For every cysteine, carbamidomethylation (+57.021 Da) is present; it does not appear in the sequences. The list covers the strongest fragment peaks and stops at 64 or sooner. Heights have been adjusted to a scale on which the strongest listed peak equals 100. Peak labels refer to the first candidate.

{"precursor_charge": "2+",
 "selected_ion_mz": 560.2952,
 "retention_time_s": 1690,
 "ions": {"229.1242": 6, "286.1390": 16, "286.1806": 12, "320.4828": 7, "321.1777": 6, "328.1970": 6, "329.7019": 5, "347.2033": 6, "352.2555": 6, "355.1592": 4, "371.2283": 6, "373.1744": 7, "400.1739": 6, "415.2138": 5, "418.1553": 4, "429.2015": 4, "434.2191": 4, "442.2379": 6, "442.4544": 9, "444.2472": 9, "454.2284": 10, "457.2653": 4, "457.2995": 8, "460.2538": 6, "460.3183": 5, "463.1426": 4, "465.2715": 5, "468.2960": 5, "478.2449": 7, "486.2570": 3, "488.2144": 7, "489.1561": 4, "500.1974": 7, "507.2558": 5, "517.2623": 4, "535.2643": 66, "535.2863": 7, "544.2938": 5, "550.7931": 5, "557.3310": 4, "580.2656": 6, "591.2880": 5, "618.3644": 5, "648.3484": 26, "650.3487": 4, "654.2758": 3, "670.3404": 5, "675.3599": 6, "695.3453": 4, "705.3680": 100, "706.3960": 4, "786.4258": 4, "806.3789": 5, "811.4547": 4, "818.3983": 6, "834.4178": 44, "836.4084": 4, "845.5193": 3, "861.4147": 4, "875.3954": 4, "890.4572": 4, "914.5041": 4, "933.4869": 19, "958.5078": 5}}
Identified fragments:
mz,ion
347.2033,y3+ +ATR
478.2449,y4+ +M
535.2643,y5+ +G
648.3484,y6+ +L
705.3680,y7+ +G
834.4178,y8+ +E
933.4869,y9+ +V
286.1806,b3+ +SVV
415.2138,b4+ +E
517.2623,y5-H2O+
454.2284,b5-H2O+
286.1390,internal VEG
Possible identities: {"SVVEGLGMATR": "99%"}
Error: +0.4 ppm | Intensity explained: 54% | Backbone bonds with an ion: 7 of 10 | Protein: Erythritol kinase (eryA, Q2YIQ1) | Location: 395-405 | Organism: Brucella abortus | Neutral mass: 1118.576 Da

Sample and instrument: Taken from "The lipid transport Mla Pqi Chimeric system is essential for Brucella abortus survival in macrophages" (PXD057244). The sample was obtained from Brucella abortus. Recorded for this sample: material: cell lysate; extract: Strep-tag affinity pull-down of MpcA (MagStrep XT beads). Proteolysis: trypsin. Acquisition instrument: timsTOF Pro.